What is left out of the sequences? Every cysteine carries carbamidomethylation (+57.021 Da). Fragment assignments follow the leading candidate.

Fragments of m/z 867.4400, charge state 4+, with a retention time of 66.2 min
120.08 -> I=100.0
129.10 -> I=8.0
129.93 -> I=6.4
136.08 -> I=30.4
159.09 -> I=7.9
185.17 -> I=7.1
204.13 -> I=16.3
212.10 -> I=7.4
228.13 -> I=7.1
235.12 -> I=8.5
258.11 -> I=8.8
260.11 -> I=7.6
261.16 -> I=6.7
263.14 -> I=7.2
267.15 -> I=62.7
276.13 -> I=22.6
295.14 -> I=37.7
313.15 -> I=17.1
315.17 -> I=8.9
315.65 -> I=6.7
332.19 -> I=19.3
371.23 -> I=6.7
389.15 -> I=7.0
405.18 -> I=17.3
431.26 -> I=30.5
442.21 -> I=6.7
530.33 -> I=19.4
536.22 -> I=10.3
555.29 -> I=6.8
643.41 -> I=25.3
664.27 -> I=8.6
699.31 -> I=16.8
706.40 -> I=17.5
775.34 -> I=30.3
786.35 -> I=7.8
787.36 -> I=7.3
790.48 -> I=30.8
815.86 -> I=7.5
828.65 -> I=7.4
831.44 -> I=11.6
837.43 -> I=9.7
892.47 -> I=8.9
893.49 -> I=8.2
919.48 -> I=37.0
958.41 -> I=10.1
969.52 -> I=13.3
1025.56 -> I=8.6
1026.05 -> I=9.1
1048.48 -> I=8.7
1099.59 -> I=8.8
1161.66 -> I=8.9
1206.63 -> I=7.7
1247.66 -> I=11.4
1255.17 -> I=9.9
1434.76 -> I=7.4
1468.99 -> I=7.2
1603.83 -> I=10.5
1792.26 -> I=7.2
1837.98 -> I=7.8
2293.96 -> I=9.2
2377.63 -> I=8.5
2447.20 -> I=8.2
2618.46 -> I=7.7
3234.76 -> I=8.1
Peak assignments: {"y2": 204.13, "y3": 332.19, "y4": 431.26, "y5": 530.33, "y6": 643.41, "y7": 790.48, "y14": 1603.83, "y16": 1837.98, "y16(2+)": 919.48, "y18(2+)": 1025.56, "y21(2+)": 1206.63, "y22(2+)": 1255.17, "b2": 295.14, "b3": 442.21, "b5": 699.31, "b7": 958.41, "y1-H2O": 129.10, "y3-NH3": 315.17, "a2": 267.15, "internal PN": 212.10, "internal VQ": 228.13, "internal PH": 235.12, "internal QE": 258.11, "internal MQ": 260.11, "internal FL": 261.16, "internal YV": 263.14, "internal FQ": 276.13, "internal PNT": 313.15, "internal QEM": 389.15, "internal FQE": 405.18, "internal FQEM": 536.22, "Imm-F": 120.08, "Imm-Y": 136.08}
Ranking:
- FFFQEMQPNTFLVPHHLDADYVFLVVQGK	99%
PTMs: none
Chemical formula: C166H236N38O42S
Monoisotopic mass: 3465.7220 Da
Bonds covered: 14 of 28
Source protein: BnaCnng28630D protein (BnaCnng28630D, A0A078J095)
Organism: Brassica napus
Precursor neutral mass: 3465.731 Da

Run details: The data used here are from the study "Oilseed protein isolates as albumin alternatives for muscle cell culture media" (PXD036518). Sample details: organism: Brassica napus; material: rapeseed protein isolate; extract: alkaline extraction, acid precipitation, soluble at pH 7.2, ultrafiltration 3 kDa. The enzyme used for digestion was trypsin. Instrument used: Orbitrap Exploris 480. Fragmentation used: HCD.